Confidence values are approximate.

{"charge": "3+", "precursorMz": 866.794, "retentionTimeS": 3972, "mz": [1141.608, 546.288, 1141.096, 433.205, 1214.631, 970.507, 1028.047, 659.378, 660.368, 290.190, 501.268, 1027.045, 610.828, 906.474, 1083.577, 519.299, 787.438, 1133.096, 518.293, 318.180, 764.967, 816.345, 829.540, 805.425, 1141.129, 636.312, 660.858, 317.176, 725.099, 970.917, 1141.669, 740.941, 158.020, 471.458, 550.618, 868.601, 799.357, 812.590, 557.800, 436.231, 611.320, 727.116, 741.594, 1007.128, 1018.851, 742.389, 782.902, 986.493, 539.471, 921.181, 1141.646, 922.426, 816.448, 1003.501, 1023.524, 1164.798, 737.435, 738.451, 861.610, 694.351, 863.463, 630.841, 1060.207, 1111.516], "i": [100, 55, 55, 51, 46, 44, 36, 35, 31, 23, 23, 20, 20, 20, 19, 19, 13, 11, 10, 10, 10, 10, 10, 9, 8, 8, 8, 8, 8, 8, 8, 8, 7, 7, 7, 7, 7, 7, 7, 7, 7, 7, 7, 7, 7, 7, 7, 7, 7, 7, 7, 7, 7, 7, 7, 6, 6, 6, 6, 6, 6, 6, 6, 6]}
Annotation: y6 at 737.435; y10^2+ at 610.828; y11^2+ +V at 660.368; y15^2+ at 906.474; y16^2+ +Q at 970.507; y17^2+ +I at 1027.045; y18^2+ +L at 1083.577; y19^2+ +D at 1141.096; y20^2+ +F at 1214.631; b2 +[+57.0215]-LF at 318.180; b3 +D at 433.205; b4 +L at 546.288; b5 +I at 659.378; b6 +Q at 787.438; b8 +SE at 1003.501; b13^2+ at 816.448; b8-NH3 at 986.493; a2 at 290.190; a4 at 518.293; y19^2+ isotope at 1141.608
Suggested sequence: [+57.0215]-LFDLIQSELYVRPDDVHVNIR - probable
Modified residues: carbamidomethylation on the N-terminus
Formula: C117H184N32O35
Theoretical neutral mass: 2597.3602 Da
Share of listed intensity explained: 60%
Bonds covered: 11 of 20
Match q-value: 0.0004
Measured neutral mass: 2597.360 Da

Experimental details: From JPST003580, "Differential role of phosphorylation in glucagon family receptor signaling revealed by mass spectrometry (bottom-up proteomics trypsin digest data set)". The sample comes from Homo sapiens. Sample conditions: strain: FreeStyle 293-F; material: cells; treatment: biotinylated GCGR antagonist; dose: 1 µM; time: 10 min. Enzymatic digestion was performed using trypsin.